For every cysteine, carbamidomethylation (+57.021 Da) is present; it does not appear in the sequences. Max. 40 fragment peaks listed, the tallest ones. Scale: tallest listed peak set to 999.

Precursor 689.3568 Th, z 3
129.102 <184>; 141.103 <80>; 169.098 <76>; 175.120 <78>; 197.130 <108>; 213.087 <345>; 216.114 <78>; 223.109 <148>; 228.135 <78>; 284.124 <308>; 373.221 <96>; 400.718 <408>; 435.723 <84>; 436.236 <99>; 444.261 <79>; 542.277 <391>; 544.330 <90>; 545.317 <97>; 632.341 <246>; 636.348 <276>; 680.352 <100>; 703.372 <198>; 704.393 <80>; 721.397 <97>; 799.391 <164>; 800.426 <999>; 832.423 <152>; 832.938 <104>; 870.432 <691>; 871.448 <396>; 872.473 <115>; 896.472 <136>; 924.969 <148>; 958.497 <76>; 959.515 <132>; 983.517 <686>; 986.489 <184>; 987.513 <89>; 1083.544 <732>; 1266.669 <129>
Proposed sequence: KSAQPESAALPDAPASTAPTR (99%)
Mods: none
Chemical formula: C87H144N26O32
Theoretical neutral mass: 2065.0440 Da
Mass error: +2.2 ppm
Cleavages seen: 11 of 20
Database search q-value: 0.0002
Stretches of unproven order: K1-A8, S16-T17, P19-T20
Peaks accounted for: 141.103 = AP-CO internal | 169.098 = AP internal | 175.120 = y1 | 213.087 = PD internal | 284.124 = PDA internal | 373.221 = y3 | 400.718 = y8++ | 435.723 = b9++ | 436.236 = y9++ | 444.261 = y4 | 542.277 = y11++ | 632.341 = y6 | 703.372 = y7 | 799.391 = b8 | 800.426 = y8 | 870.432 = b9 | 983.517 = b10 | 986.489 = y10 | 1083.544 = y11

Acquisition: The digest was prepared with trypsin. Precursors were fragmented using HCD; instrument: LTQ Orbitrap Elite.